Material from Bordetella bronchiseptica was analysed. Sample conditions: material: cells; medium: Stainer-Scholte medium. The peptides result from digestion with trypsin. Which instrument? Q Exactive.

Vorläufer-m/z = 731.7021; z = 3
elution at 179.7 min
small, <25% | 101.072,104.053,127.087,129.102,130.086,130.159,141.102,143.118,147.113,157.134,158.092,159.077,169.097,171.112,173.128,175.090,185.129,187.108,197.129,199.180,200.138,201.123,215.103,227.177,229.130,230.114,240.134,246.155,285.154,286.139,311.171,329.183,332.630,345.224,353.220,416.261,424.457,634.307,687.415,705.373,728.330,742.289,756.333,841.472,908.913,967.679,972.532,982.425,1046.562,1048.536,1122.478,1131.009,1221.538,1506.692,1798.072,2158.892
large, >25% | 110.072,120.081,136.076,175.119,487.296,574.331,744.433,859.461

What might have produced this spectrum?
VDFEQHPEPAALDGISAAVAR
Conf.: confident

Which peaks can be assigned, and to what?
175.119 y1; 246.155 y2; 345.224 y3; 416.261 y4; 487.296 y5; 574.331 y6; 687.415 y7; 744.433 y8; 859.461 y9; 972.532 y10; 215.103 b2; 756.333 b6; 982.425 b8; 1221.538 b11; 1506.692 b14; 158.092 y1-NH3; 229.130 y2-NH3; 187.108 a2; 728.330 a6; 141.102 internal PA-CO; 143.118 internal GI-CO; 157.134 internal AL-CO; 159.077 internal SA; 169.097 internal PA; 171.112 internal GI; 173.128 internal IS-CO; 185.129 internal AL; 201.123 internal IS; 230.114 internal SAA; 240.134 internal PAA; 286.139 internal LDG; 329.183 internal GISA; 353.220 internal PAAL; 101.072 imm(Q); 110.072 imm(H); 120.081 imm(F)

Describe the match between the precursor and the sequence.
theoretical_mz=731.7027; error=-0.8 ppm.

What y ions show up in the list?
y1, y2, y3, y4, y5, y6, y7, y8, y9 and y10.

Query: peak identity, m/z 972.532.
m/z 972.532 represents y10, namely the last 10 residues (LDGISAAVAR), charge 1+.

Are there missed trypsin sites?
None present.